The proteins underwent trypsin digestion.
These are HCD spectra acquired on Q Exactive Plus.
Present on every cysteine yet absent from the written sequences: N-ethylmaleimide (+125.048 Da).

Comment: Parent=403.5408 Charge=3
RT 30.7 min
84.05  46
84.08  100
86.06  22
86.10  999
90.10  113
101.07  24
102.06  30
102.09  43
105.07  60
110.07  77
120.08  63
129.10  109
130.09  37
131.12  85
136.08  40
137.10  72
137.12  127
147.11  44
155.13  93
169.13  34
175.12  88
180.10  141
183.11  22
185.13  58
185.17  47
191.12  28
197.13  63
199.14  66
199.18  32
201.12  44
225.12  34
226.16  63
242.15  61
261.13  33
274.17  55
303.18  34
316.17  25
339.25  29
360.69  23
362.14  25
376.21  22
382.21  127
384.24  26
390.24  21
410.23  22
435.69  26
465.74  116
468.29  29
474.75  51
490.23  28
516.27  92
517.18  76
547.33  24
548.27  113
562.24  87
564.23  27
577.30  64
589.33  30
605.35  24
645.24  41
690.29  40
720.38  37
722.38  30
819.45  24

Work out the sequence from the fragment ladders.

The precursor m/z of 403.5408 at charge 3+ translates to a neutral mass of 1207.601 Da.

y series read C-terminus first; origin at water plus a proton (19.018):
y1 155.13: +136.11 = K(+8.01)
y2 226.16: +71.03 = A
y3 339.25: +113.09 = L/I
y4 468.29: +129.04 = E
y5 605.35: +137.06 = H
y6 720.38: +115.03 = D
y7 819.45: +99.07 = V
Final y -> MH+: 389.16 = an unassigned stretch

So far the sequence reads <389.16>VDHELAK[Label:13C(6)15N(2)], with masses in place of the unread parts. Any L could be I.

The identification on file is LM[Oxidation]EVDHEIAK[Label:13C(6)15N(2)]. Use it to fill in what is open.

Gap 389.16 -> LM[Oxidation]E (389.162)
Calculated mass 1207.600 Da; observed 1207.601 Da.

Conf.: secure
Ions assigned:
y1 155.13
y2 226.16
y3 339.25
y4 468.29
y5 605.35
y5++ 303.18
y6 720.38
y6++ 360.69
y7 819.45
y7++ 410.23
y8++ 474.75
y9++ 548.27
b2 261.13
b7++ 435.69
y1-H2O 137.12
y2-NH3++ 105.07
y8-H2O++ 465.74
y9-CH4SO++ 516.27
b2-CH4SO 197.13
prec-CH4SO+++ 382.21
internal IA 185.13
imm(E-H2O) 84.05
imm(L/I) 86.10
imm(E) 102.06
imm(H) 110.07